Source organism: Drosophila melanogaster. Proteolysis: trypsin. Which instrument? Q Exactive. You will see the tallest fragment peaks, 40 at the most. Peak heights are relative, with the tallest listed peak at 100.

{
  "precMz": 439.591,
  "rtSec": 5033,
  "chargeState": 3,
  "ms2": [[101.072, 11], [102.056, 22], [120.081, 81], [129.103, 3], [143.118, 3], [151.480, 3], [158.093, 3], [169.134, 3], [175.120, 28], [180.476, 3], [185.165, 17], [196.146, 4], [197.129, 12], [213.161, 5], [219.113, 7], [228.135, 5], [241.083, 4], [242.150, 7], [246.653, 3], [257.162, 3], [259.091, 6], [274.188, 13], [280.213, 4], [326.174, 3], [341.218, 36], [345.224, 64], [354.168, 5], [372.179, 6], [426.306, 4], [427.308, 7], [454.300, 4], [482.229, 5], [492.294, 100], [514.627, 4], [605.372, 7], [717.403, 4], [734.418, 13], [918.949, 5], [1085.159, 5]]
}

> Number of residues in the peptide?
11 residues long.

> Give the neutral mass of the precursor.
1315.751 Da = 3 × (m/z − 1.00728).

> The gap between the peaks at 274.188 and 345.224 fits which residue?
Measured gap 71.036 versus residue mass 71.037: a match to alanine (A).

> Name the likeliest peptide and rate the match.
IVQLEELFAVR
Reliability: 99%

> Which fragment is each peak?
175.120 y1
274.188 y2
345.224 y3
492.294 y4
246.653 y4^2+
605.372 y5
734.418 y6
213.161 b2
341.218 b3
454.300 b4
158.093 y1-NH3
257.162 y2-NH3
717.403 y6-NH3
185.165 a2
426.306 a4
219.113 FA internal
228.135 VQ internal
241.083 EE-H2O internal
242.150 QL internal
259.091 EE internal
354.168 LEE-H2O internal
372.179 LEE internal
101.072 imm Q
102.056 imm E
120.081 imm F

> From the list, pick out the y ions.
y1, y2, y3, y4, y5 and y6.

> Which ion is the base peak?
The peak at m/z 492.294 belongs to y4, i.e. the last 4 residues (FAVR), charge 1+.